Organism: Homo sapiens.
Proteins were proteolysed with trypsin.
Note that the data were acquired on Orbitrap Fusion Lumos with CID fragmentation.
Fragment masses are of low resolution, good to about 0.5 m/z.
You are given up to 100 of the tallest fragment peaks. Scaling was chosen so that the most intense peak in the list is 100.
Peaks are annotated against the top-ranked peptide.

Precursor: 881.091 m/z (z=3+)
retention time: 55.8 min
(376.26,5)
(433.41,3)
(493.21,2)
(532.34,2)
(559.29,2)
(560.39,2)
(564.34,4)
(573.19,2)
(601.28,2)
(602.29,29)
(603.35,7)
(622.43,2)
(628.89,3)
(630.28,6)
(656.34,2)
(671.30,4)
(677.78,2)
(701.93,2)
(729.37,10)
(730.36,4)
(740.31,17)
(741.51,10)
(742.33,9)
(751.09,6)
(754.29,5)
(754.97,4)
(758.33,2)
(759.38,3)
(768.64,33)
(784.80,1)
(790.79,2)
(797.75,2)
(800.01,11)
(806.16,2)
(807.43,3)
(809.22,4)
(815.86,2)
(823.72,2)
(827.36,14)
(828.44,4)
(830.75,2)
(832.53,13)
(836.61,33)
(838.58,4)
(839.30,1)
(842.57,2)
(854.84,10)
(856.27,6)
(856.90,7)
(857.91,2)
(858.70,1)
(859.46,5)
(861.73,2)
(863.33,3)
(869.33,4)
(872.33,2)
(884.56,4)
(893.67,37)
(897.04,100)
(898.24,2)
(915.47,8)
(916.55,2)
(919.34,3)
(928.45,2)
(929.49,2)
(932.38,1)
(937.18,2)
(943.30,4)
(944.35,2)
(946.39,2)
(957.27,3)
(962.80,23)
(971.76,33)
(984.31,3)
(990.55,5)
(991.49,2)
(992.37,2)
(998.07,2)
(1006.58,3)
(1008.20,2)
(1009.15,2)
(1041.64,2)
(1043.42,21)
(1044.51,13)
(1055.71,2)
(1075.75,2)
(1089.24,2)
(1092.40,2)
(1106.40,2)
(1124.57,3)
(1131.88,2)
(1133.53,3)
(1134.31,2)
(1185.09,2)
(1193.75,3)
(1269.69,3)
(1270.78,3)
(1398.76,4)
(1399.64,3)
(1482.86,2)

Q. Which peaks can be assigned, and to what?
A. 893.67 [b13^2], 971.76 [b15-H3PO4^2], 768.64 [b11^2], 602.29 [y3], 1043.42 [b7], 1044.51 [b7 13C], 800.01 [y11^2], 729.37 [b5], 854.84 [y12-H2O^2], 915.47 [b6], 603.35 [y3 13C], 856.27 [y5], 630.28 [b4], 376.26 [y1], 943.30 [y6], 671.30 [y4-H3PO4], 1398.76 [b10], 730.36 [b5 13C], 1006.58 [y14^2], 1269.69 [b9], 1133.53 [b17^2], 1399.64 [b10 13C], 559.29 [b3], 758.33 [y5-H3PO4], 916.55 [b6 13C], 573.19 [y8-H3PO4^2], 944.35 [y6 13C]

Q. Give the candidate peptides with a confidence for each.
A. [TMT6plex]-LSEAVWQPEEHYSSS[Phospho]PEK[TMT6plex] [95%]